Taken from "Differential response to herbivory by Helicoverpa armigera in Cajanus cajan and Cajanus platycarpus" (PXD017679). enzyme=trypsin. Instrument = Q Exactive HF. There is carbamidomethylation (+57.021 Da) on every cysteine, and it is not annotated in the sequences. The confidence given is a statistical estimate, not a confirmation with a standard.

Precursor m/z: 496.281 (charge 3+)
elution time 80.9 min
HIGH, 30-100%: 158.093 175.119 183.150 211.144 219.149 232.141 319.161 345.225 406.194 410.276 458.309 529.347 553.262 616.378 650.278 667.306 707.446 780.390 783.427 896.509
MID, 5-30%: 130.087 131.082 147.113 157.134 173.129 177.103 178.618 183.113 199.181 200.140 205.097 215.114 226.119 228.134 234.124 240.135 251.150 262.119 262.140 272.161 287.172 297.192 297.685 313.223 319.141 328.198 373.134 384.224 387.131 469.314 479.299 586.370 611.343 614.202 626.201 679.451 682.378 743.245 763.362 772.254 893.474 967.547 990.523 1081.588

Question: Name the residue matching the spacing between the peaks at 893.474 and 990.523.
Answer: They sit 97.049 apart, and that matches proline (P) (residue mass 97.053).

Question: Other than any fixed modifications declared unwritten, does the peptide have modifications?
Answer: The answer is no.

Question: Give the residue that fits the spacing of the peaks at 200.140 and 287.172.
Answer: A residue mass of 87.032, that of serine (S), matches the observed gap of 87.032.

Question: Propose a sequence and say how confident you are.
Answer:
1. KASPLPILNFSGDK: 99%

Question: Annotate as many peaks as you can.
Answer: y1+ = 147.113, y2+ = 262.140, y3+ = 319.161, y4+ = 406.194, y5+ = 553.262, y6+ = 667.306, y7+ = 780.390, y8+ = 893.474, y9+ = 990.523, b2+ = 200.140, b3+ = 287.172, b4+ = 384.224, b6++ = 297.685, b7+ = 707.446, y1-NH3+ = 130.087, y6-NH3+ = 650.278, y7-NH3+ = 763.362, b2-NH3+ = 183.113, b5-H2O+ = 479.299, b7-H2O++ = 345.225, a7+ = 679.451, internal PL-CO = 183.150, internal PL = 211.144, internal LN = 228.134, internal NF-CO = 234.124, internal NF = 262.119

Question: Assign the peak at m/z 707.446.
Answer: The identity of the m/z 707.446 peak is b7+: the first 7 residues (KASPLPI), charge 1+.

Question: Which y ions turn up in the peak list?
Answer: y1, y2, y3, y4, y5, y6, y7, y8 and y9.

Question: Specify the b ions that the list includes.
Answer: b2, b3, b4, b6 and b7.